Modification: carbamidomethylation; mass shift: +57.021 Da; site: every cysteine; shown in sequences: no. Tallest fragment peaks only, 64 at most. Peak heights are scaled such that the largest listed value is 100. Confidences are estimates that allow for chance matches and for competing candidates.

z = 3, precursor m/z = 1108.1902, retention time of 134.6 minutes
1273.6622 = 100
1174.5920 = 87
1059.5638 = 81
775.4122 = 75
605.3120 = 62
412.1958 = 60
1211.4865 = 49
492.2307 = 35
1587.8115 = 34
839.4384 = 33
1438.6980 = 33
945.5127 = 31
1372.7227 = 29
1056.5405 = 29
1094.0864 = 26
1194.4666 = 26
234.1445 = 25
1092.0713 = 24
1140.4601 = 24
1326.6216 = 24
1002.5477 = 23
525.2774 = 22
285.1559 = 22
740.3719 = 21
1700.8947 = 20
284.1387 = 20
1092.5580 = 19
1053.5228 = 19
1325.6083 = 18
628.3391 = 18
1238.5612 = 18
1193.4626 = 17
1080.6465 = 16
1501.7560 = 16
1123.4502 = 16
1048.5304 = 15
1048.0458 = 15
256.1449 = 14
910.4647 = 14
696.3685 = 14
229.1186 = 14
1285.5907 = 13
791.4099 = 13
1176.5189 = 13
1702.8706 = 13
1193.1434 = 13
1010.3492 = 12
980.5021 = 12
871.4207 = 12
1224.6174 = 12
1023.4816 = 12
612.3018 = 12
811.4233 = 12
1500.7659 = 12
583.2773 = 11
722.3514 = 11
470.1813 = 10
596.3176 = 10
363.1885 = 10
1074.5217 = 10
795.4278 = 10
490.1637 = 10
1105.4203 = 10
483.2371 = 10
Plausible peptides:
1) MNEDTGTDYLAPWQLSQVVDGGGIGIIEESK (0.99)
PTMs: none
Chemical formula: C144H224N36O52S
Explained intensity: 67%
Cleavages seen: 17 of 30
Protein's organism: Cricetulus griseus
Order not shown by the fragments: M1-D4, T5-L10, P12-Q14, G23-I24, G25-I26, S30-K31
Assigned peaks: 234.14 is y2 +SK, 363.19 is y3 +E, 492.23 is y4 +E, 605.31 is y5 +I, 775.41 is y7 +GI, 945.51 is y9 +GI, 1002.55 is y10 +G, 1059.56 is y11 +G, 1174.59 is y12 +D, 1273.66 is y13 +V, 1372.72 is y14 +V, 1500.77 is y15 +Q, 1587.81 is y16 +S, 1700.89 is y17 +L, 1056.54 is y20^2+ +PWQ, 1092.07 is y21^2+ +A, 490.16 is b4, 1140.46 is b10, 1211.49 is b11 +A, 628.34 is y13-H2O^2+, 1048.05 is y20-NH3^2+, 1010.35 is b9-NH3, 1193.46 is b11-H2O, 1194.47 is b11-NH3, 256.14 is internal PW-CO, 284.14 is internal PW, 285.16 is internal GGGI, 412.20 is internal PWQ, 483.24 is internal APWQ, 525.28 is internal PWQL, 740.37 is internal PWQLSQ

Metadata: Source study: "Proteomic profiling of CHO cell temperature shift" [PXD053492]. The sample originates from Cricetulus griseus. Digestion of the proteins employed trypsin. For these measurements the instrument was Orbitrap Eclipse and fragmentation was done by HCD.